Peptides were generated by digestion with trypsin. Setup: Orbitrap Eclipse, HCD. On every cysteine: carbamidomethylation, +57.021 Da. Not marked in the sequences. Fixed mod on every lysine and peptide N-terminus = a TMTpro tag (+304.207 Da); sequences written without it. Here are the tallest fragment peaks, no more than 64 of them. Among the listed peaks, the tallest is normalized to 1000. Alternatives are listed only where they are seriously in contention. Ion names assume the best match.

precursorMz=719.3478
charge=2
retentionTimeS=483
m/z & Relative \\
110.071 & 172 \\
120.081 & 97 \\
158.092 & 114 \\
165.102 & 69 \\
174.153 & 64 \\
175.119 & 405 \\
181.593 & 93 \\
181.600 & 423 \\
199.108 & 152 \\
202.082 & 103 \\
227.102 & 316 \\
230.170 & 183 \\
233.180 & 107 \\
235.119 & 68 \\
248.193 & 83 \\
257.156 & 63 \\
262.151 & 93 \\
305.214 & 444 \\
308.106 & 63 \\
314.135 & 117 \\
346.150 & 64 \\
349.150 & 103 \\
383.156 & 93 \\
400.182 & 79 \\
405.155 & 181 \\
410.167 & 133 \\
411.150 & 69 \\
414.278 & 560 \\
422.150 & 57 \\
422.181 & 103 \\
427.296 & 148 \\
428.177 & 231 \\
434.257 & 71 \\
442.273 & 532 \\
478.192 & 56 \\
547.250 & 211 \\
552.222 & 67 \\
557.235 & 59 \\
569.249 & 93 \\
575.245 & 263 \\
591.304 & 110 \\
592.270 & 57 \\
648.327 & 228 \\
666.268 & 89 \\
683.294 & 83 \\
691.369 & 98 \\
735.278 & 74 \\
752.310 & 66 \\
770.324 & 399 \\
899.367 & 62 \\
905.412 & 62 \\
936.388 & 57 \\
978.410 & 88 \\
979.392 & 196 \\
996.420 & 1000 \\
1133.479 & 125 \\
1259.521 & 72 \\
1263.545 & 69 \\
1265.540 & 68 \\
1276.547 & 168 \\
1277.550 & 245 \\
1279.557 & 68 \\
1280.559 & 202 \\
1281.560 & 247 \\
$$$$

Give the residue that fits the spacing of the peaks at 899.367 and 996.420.
A gap of 97.053 fits proline (P), residue mass 97.053.

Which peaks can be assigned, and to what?
996.420 y8; 414.278 a1; 442.273 b1; 305.214 cleaved tag; 175.119 y1; 770.324 y6; 227.102 internal PE; 575.245 internal PESNF; 428.177 internal PESN; 979.392 y8-NH3; 405.155 y3-NH3; 110.071 imm H; 199.108 internal PE-CO; 314.135 internal PES; 158.092 y1-NH3; 349.150 internal SNF; 422.181 y3; 202.082 internal SN; 120.081 imm F; 569.249 y4; 262.151 y2; 666.268 y5-NH3; 978.410 y8-H2O; 683.294 y5; 735.278 internal PESNFC; 552.222 y4-NH3; 752.310 y6-H2O; 308.106 internal FC; 899.367 y7; 422.150 internal NFC; 478.192 internal ESNF

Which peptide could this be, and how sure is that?
HPESNFCSR, probability 99%

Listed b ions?
b1.